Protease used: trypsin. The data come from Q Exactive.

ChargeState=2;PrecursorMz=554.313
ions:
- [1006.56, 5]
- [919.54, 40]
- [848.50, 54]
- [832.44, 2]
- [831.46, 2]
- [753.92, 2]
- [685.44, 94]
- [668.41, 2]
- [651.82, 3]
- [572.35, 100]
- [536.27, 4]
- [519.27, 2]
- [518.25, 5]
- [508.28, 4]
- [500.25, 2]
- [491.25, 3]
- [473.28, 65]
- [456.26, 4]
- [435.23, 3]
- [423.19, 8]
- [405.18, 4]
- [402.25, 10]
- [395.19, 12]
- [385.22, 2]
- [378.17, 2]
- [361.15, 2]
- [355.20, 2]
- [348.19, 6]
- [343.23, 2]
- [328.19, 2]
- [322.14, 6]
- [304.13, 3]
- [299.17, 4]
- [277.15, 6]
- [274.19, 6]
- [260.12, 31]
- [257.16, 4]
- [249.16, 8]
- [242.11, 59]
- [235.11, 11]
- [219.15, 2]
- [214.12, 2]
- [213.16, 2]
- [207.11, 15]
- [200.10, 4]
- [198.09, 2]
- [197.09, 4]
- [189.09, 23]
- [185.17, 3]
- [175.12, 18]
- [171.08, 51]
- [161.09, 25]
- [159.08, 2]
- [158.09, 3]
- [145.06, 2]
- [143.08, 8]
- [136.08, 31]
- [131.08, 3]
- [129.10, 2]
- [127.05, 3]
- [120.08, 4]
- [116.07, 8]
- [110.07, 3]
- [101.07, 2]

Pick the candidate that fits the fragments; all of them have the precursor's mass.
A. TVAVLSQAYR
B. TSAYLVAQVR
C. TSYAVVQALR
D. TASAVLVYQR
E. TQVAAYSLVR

B (TSAYLVAQVR). Ion types: b and y; matched: 2 for A, 14 for B, 7 for C, 4 for D and 3 for E.

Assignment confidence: 0.99
Interpreted peaks:
101.07,immonium Q
131.08,int(SA-28)
136.08,immonium Y
158.09,y(1)-17
159.08,int(SA)
161.09,a(2)
171.08,b(2)-18
175.12,y(1)
185.17,int(LV-28)
189.09,b(2)
200.10,int(AQ)
207.11,int(AY-28)
213.16,int(LV)
235.11,int(AY)
242.11,b(3)-18
249.16,int(YL-28)
257.16,y(2)-17
260.12,b(3)
274.19,y(2)
277.15,int(YL)
299.17,int(VAQ)
304.13,int(SAY-18)
322.14,int(SAY)
343.23,y(6)^2+
348.19,int(AYL)
385.22,y(3)-17
395.19,a(4)
402.25,y(3)
405.18,b(4)-18
423.19,b(4)
435.23,int(SAYL)
456.26,y(4)-17
473.28,y(4)
508.28,a(5)
536.27,b(5)
572.35,y(5)
668.41,y(6)-17
685.44,y(6)
848.50,y(7)
919.54,y(8)
1006.56,y(9)